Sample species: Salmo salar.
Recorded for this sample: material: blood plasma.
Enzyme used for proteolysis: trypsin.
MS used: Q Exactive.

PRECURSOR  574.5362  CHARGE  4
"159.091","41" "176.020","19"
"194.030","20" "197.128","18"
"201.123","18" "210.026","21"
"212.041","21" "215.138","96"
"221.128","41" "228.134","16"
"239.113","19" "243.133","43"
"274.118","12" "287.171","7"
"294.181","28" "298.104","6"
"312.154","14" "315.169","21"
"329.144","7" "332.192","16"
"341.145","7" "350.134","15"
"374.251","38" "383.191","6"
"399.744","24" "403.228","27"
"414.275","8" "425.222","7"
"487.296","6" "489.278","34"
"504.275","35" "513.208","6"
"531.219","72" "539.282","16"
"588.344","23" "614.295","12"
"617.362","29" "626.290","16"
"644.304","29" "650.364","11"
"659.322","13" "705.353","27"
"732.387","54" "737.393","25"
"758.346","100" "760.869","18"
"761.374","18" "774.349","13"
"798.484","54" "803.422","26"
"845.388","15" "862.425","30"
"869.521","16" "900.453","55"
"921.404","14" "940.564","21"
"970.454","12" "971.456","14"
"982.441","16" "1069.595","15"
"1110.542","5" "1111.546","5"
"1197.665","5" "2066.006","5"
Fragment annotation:
m/z 159.091: immonium W
m/z 215.138: a2
m/z 243.133: b2
m/z 294.181: y2
m/z 350.134: int(ADY)
m/z 425.222: y3
m/z 531.219: int(TDWQ)
m/z 659.322: y5
m/z 705.353: y12²⁺
m/z 760.869: y13-NH3²⁺
m/z 761.374: y13-NH3²⁺ isotope
m/z 774.349: y6
m/z 845.388: y7
m/z 862.425: y14²⁺
m/z 970.454: y16²⁺
m/z 982.441: y8
m/z 1110.542: y9
m/z 1111.546: y9 isotope
Candidate sequences:
- IELTDWQGNKKHADYAMFK - 0.99
Chemical formula: C104H155N27O30S | Error: +0.1 ppm | Bonds covered: 11 of 18 | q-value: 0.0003 | Source protein: Fibrinogen gamma chain (fgg, A0A1S3RF10) | Protein positions: 267-285 | Taxon: Salmo salar
Likely also present: IGSGLVQEAAPLVDKAR [z=3] - b4 315.169, y3 374.251, y4 489.278, y5 588.344, y7 798.484, y8 869.521, y9 940.564, y10 1069.595, y11 1197.665